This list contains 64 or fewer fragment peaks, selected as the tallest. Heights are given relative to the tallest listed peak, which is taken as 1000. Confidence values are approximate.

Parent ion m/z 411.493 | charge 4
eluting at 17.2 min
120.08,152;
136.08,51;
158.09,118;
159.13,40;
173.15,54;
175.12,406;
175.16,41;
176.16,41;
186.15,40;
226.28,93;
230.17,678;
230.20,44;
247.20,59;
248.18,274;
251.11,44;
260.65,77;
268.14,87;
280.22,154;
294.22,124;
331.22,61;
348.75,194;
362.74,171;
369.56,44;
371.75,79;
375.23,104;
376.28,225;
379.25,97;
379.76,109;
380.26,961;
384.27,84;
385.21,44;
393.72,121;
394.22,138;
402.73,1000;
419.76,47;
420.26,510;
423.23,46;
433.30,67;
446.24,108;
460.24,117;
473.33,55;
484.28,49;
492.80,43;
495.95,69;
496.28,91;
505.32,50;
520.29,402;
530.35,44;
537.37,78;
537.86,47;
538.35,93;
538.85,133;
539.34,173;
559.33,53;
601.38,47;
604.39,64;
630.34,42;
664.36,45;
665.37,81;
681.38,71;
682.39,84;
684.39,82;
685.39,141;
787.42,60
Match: [TMT6plex]-K[TMT6plex]HN[Deamidated]QRPTFR
Confidence: 0.98
Chemical formula: C67[13C]8H121N21[15N]2O18
Share of listed intensity explained: 47%
Source protein: Filamin-A (FLNA, P21333)
Position in protein: 92-100
Taxon: Homo sapiens
Residues whose order the peaks leave open: Q4-R5, T7-F8
Peak assignments: 402.73 is y6++; 230.17 is tag ion; 420.26 is b3++; 175.12 is y1; 520.29 is y4; 362.74 is b2++; 120.08 is imm(F); 394.22 is y6-NH3++; 294.22 is b1++; 393.72 is y6-H2O++; 158.09 is y1-NH3; 460.24 is y7++; 375.23 is b5+++; 260.65 is y4++; 787.42 is y6-NH3; 423.23 is y3

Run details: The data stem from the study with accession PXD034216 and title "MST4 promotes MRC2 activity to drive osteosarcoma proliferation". Sample: Homo sapiens. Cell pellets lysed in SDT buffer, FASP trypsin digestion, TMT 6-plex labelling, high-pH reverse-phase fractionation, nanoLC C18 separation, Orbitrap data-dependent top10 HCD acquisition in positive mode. Sample details: strain: SaOS-2; material: osteosarcoma cells; tmt mix: MST4 overexpression and empty vector control, three replicates each. Digest: trypsin. Setup: Orbitrap Fusion, HCD.